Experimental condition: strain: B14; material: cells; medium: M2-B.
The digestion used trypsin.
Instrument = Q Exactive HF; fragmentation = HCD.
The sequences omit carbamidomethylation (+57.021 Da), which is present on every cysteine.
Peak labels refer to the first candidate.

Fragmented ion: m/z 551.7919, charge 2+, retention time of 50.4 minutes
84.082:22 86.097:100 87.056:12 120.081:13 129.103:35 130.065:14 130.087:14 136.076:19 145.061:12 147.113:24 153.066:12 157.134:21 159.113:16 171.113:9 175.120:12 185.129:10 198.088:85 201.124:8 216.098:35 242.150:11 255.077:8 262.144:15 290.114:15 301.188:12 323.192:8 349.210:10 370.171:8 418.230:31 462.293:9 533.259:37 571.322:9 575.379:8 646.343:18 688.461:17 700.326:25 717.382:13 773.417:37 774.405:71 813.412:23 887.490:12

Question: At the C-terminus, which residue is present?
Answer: Lysine (K).

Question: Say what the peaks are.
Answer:
| m/z | ion |
|---|---|
| 147.113 | y1 +K |
| 262.144 | y2 +D |
| 418.230 | y4 +GV |
| 533.259 | y5 +N[Deamidated] |
| 646.343 | y6 +L |
| 717.382 | y7 +A |
| 774.405 | y8 +G |
| 887.490 | y9 +L |
| 145.061 | b2 +GS |
| 216.098 | b3 +A |
| 129.103 | y1-H2O |
| 130.087 | y1-NH3 |
| 198.088 | b3-H2O |
| 157.134 | int. AL-CO |
| 171.113 | int. LG |
| 185.129 | int. AL |
| 242.150 | int. ALG |
| 84.082 | immonium K-NH3 |
| 86.097 | immonium L/I |

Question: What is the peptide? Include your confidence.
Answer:
#1 GSALGALN[Deamidated]GVDK - 99%

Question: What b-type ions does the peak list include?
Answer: b2 and b3.

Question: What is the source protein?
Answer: Elongation factor Tu (tuf, D8DU25), residues 174 to 185.

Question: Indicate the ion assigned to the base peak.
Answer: At m/z 86.097: immonium L/I, corresponding to the immonium ion of leucine or isoleucine.

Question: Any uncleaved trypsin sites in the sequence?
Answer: Zero missed sites.